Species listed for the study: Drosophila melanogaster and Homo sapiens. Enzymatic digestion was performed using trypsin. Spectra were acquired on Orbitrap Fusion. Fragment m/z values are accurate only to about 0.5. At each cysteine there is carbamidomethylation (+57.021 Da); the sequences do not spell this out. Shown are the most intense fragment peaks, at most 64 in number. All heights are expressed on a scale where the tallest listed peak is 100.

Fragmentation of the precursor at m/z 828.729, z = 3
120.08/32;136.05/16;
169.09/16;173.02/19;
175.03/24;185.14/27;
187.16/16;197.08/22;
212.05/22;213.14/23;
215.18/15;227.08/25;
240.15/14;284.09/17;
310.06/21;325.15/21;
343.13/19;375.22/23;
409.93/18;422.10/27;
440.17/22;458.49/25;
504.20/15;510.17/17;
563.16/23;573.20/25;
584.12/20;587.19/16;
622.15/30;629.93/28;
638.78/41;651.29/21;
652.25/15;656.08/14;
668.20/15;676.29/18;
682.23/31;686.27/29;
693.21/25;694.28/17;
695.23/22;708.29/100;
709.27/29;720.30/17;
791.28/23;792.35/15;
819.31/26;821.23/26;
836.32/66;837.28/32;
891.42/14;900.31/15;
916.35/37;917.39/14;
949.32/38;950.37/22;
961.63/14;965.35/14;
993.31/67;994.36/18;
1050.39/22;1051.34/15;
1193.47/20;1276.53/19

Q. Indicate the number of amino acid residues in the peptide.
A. 22 amino acid residues.

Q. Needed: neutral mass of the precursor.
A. Result 2483.165 Da; calc: (m/z − 1.00728) × 3.

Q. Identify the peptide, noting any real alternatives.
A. {"DGSPNIDFFQSPETLQGFESIR": "secure"}

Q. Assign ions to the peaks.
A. 120.08 = F immonium, 173.02 = b2, 175.03 = y1, 375.22 = y3, 504.20 = y4, 584.12 = b6, 629.93 = y11-H2O++, 638.78 = y11++, 651.29 = y5, 682.23 = y12++, 708.29 = y6, 709.27 = y6 isotope, 819.31 = y7-NH3, 836.32 = y7, 837.28 = y7 isotope, 949.32 = y8, 950.37 = y8 isotope, 965.35 = a9, 993.31 = b9, 994.36 = b9 isotope, 1050.39 = y9, 1051.34 = y9 isotope, 1276.53 = y11

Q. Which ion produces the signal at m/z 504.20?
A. m/z 504.20 is identified as y4, representing the last 4 residues (ESIR), charge 1+.